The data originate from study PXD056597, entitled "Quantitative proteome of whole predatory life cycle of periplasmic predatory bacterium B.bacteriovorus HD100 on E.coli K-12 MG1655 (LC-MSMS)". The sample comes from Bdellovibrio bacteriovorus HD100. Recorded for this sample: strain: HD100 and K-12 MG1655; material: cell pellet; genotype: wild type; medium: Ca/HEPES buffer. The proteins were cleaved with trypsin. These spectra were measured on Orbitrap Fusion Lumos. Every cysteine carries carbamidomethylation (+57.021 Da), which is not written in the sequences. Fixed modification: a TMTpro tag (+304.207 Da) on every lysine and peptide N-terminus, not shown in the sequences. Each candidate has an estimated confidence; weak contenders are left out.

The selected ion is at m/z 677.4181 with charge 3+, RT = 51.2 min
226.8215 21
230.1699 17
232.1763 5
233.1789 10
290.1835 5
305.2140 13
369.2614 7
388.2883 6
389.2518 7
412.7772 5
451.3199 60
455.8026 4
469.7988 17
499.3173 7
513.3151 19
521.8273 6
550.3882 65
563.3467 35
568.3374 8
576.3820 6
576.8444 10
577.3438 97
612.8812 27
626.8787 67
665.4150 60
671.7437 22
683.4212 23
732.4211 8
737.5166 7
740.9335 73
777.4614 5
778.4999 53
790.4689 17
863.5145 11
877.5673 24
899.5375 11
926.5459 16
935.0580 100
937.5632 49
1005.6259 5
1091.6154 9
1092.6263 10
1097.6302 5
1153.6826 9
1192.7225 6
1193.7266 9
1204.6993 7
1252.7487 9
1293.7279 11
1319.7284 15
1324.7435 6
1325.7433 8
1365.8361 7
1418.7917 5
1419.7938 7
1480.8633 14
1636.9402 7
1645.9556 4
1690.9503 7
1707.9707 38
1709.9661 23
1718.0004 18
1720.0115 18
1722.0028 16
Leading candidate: KSNSQVIDVK
Chance of being right: 99%
Mods: only the fixed ones
Theoretical neutral mass: 2029.2353 Da
Mass error: -1.4 ppm
Cleavages seen: 9 of 9
Source protein: Molybdopterin oxidoreductase, iron-sulfur binding subunit (hmoA, Q6MML9)
Position in protein: 163-172
Order not shown by the fragments: none
Ion assignments: 451.3199 y1; 550.3882 y2; 665.4150 y3; 778.4999 y4; 877.5673 y5; 1005.6259 y6; 1293.7279 y9; 737.5166 b1; 369.2614 b1++; 412.7772 b2++; 469.7988 b3++; 513.3151 b4++; 1153.6826 b5; 577.3438 b5++; 1252.7487 b6; 626.8787 b6++; 1365.8361 b7; 683.4212 b7++; 1480.8633 b8; 740.9335 b8++; 790.4689 b9++; 568.3374 b5-H2O++; 732.4211 b8-NH3++; 671.7437 precursor-NH3+++; 305.2140 cleaved tag